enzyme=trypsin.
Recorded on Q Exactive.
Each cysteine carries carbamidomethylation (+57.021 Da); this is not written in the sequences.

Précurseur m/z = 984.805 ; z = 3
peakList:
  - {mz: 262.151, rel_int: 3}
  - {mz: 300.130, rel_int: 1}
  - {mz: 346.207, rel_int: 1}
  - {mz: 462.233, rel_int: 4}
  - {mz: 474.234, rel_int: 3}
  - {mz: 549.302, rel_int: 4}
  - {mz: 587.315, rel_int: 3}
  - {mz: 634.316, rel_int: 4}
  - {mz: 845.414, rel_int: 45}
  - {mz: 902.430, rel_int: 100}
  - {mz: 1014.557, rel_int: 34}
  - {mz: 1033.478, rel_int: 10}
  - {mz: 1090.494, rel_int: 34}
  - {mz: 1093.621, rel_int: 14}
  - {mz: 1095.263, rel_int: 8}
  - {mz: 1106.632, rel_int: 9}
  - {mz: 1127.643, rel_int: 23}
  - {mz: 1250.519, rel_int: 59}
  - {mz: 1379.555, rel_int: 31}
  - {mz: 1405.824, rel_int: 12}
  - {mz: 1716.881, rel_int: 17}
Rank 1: VPGYGVITNIINGQFECGMGPNTAAESR (prob. 0.90)
Elemental formula: C126H198N36O42S2; Calculated mass: 2951.3906 Da; Backbone bonds with an ion: 12 of 27; Observed mass: 2951.393 Da
Fragment matches:
- 262.151: y2
- 300.130: int(NGQ)
- 462.233: y4
- 474.234: b5
- 587.315: int(PGYGVI)
- 634.316: y6
- 845.414: y8
- 902.430: y9
- 1014.557: b10
- 1033.478: y10
- 1090.494: y11
- 1127.643: b11
- 1250.519: y12
- 1379.555: y13